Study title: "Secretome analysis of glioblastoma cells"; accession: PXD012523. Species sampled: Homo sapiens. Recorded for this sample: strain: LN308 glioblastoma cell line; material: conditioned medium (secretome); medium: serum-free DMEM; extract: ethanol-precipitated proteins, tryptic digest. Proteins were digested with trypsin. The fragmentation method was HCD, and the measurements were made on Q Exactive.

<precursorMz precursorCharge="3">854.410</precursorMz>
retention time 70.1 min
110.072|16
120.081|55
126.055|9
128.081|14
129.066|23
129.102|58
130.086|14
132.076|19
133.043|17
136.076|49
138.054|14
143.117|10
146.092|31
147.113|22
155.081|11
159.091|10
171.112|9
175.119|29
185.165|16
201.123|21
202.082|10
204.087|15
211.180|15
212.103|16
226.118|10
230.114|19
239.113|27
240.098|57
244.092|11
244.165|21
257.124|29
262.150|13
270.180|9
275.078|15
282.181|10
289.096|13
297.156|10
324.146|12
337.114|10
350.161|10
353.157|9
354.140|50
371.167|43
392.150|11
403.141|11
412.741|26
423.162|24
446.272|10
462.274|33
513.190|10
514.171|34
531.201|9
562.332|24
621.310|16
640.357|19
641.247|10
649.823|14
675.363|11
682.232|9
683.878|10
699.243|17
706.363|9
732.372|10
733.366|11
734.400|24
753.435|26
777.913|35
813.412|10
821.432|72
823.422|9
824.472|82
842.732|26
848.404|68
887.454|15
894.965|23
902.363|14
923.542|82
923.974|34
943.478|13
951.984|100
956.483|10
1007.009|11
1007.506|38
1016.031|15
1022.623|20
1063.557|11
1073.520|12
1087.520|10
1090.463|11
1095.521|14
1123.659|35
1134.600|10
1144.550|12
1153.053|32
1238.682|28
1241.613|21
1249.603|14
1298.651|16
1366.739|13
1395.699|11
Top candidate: QQNC(cam)QGGFSSTQDTVVALH(cam)ALSR
Certainty: 90%
Modified residues: carbamidomethylation on C4 and carbamidomethylation on H19
Elemental formula: C105H169N35O38S
Theoretical neutral mass: 2560.2088 Da
Cleavages seen: 19 of 22
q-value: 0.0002
Precursor neutral mass: 2560.208 Da
Residues the ladder does not order: A20-L21
Matched peaks:
imm. H	110.072
imm. F	120.081
imm. C(cam)	133.043
int. VA-CO	143.117
int. VA	171.112
y1	175.119
int. TV	201.123
int. TQ-H2O	212.103
int. TQ	230.114
b2-H2O	239.113
b2-NH3	240.098
int. QD	244.092
b2	257.124
y2	262.150
int. VVA	270.180
int. NC(cam)	275.078
int. C(cam)Q	289.096
b3-H2O	353.157
b3-NH3	354.140
b3	371.167
int. QNC(cam)	403.141
y7++	412.741
y4	446.272
y8++	462.274
b4-H2O	513.190
b4-NH3	514.171
b4	531.201
y10++	562.332
y5	640.357
b5-H2O	641.247
y12-NH3++	675.363
y12++	683.878
b6-NH3	699.243
y13++	734.400
y6	753.435
y14++	777.913
y15++	821.432
y7	824.472
parent-H2O+++	848.404
y16++	894.965
b8-H2O	902.363
y8	923.542
y18-NH3++	943.478
y18++	951.984
y19-H2O++	1007.009
y19-NH3++	1007.506
y9	1022.623
y20-NH3++	1087.520
y10	1123.659
y21-NH3++	1144.550
y21++	1153.053
y11	1238.682
y12	1366.739